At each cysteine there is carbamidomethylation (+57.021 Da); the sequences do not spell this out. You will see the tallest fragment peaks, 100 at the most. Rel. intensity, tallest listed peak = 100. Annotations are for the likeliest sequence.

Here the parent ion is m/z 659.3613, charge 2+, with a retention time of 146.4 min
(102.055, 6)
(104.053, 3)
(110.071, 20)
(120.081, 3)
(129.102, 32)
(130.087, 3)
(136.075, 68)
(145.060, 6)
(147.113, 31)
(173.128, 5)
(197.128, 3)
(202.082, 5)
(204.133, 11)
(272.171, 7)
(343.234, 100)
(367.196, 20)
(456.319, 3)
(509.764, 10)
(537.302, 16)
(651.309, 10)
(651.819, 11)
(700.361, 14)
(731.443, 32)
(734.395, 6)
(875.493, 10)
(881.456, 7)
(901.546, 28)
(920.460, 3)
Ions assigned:
343.23 y3
731.44 y7
129.10 y1-18
147.11 y1
901.55 y9
145.06 b2
202.08 b3
197.13 internal-PV
130.09 y1-17
120.08 F immonium
456.32 y4
Match: SGGSQGIGFAIPVK
How sure: 0.99
Modifications: none; Elemental formula: C59H96N16O18; Theoretical neutral mass: 1316.7089 Da; Mass error: -0.6 ppm; Intensity explained: 52%; Observed mass: 1316.708 Da; Residues the ladder does not order: S1-G2, S4-Q5, G6-I7, G8-A10, P12-V13

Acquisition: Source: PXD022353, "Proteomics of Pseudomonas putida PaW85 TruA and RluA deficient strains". Sample: Pseudomonas putida KT2440. Recorded for this sample: strain: PaW85 (KT2440 isogenic); material: whole cells; genotype: truA deletion; medium: M9 glucose + casamino acids; time: mid-log phase. Digested with trypsin. Instrument: LTQ Orbitrap XL.